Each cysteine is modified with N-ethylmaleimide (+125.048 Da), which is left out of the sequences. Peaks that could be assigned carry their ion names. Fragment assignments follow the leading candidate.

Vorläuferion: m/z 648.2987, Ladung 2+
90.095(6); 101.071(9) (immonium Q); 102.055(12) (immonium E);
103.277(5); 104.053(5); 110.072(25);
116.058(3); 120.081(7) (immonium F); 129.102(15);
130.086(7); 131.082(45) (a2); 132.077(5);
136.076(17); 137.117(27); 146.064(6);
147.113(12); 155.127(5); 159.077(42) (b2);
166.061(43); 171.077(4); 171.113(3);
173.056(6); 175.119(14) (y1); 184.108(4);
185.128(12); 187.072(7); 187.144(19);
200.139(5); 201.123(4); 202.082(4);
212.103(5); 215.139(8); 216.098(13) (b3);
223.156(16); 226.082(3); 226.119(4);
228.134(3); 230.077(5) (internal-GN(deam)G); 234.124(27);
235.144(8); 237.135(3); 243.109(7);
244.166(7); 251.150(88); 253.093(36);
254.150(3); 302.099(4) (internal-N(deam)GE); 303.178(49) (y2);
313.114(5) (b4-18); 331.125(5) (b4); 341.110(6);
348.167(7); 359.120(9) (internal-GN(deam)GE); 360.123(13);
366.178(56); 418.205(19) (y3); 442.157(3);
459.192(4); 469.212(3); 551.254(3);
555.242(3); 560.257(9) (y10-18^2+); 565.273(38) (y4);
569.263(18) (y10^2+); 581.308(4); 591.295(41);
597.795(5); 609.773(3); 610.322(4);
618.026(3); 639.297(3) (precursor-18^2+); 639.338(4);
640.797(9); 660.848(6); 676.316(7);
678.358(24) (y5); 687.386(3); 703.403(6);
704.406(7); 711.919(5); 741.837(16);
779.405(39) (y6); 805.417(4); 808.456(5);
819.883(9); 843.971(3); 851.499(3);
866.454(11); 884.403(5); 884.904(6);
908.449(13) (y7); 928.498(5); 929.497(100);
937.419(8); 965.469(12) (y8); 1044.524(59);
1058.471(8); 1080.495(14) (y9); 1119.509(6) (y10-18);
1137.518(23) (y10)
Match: SAGN(deam)GETLFDQR (prob. 0.99)
Calculated mass: 1294.5790 Da; Bonds covered: 10 of 11; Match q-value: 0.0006; Source protein: Puff-specific protein Bx42 (Bx42, P39736); Location: 410-421; Observed mass: 1294.583 Da

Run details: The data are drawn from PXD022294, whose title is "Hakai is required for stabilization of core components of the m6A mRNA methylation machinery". The sample material stems from Drosophila melanogaster. Conditions of this sample: strain: S2R+; material: cells; silac mix: Hakai knockdown (heavy) vs lacZ control knockdown (light), forward. Proteins were subjected to digestion with trypsin. Instrument and fragmentation method: Q Exactive Plus, HCD.